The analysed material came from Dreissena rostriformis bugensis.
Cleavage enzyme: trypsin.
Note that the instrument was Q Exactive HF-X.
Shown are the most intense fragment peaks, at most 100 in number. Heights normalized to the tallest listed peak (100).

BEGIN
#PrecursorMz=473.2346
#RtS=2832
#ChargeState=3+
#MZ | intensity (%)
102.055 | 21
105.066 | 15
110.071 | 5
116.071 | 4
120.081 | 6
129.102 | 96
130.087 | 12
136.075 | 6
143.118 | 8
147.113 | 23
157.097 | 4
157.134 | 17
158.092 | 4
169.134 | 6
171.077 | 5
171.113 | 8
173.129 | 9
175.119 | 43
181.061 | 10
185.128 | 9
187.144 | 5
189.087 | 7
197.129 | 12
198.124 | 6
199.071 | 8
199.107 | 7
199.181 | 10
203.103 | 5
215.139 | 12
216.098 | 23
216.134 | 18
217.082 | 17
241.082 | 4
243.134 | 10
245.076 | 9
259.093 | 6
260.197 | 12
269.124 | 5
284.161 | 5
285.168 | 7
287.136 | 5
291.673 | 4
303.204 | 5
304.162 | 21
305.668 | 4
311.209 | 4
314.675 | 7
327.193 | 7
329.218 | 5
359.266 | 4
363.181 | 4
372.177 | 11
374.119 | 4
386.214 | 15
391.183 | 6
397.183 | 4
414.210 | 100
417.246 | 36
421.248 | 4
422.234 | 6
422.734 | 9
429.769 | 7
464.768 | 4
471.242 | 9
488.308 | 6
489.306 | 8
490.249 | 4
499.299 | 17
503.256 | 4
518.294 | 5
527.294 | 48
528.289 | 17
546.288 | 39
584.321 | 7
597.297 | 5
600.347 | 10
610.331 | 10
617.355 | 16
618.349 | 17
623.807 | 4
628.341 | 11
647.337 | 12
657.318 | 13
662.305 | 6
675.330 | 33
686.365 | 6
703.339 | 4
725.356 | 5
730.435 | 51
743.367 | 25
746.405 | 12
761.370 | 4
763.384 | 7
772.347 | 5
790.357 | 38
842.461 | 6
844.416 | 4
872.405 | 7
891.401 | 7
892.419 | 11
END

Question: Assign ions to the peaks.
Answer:
mz,ion
102.055,imm(E)
158.092,y1-NH3
175.119,y1
285.168,b3
287.136,y2-NH3
304.162,y2
305.668,b6-H2O^2
314.675,b6^2
363.181,b7-H2O^2
372.177,int. EEI
374.119,int. DEE
386.214,a4
397.183,b4-NH3
414.210,b4
417.246,y3
499.299,a5
527.294,b5
546.288,y4
600.347,a6
610.331,b6-H2O
628.341,b6
657.318,y5-H2O
675.330,y5
725.356,b7-H2O
743.367,b7
772.347,y6-H2O
790.357,y6
844.416,a8
872.405,b8
891.401,y7

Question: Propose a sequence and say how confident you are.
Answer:
* RAGELTDEEIER, probability 99%